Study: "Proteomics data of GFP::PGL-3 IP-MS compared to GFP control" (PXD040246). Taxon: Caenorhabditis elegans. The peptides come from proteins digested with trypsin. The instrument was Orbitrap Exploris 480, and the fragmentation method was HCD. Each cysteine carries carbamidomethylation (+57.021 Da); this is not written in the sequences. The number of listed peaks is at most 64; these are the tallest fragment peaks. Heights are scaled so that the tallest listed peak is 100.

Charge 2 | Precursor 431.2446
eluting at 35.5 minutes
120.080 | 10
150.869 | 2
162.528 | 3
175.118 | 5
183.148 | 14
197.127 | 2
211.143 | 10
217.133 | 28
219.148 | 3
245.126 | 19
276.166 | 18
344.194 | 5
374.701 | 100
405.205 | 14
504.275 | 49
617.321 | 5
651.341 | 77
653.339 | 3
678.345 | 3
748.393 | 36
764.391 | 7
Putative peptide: LPFVETR
Confidence: 0.99
Mods: none; Error: -1.1 ppm; Protein: RNA helicase (ddx-19, Q22308); Protein positions: 428-434; Protein's organism: Caenorhabditis elegans; Neutral mass: 860.475 Da; Order taken from the database: none
Fragment ions:
120.080 Imm-F
175.118 y1
183.148 a2
211.143 b2
217.133 PF-CO internal
245.126 PF internal
276.166 y2
344.194 PFV internal
374.701 y6 2+
405.205 y3
504.275 y4
651.341 y5
748.393 y6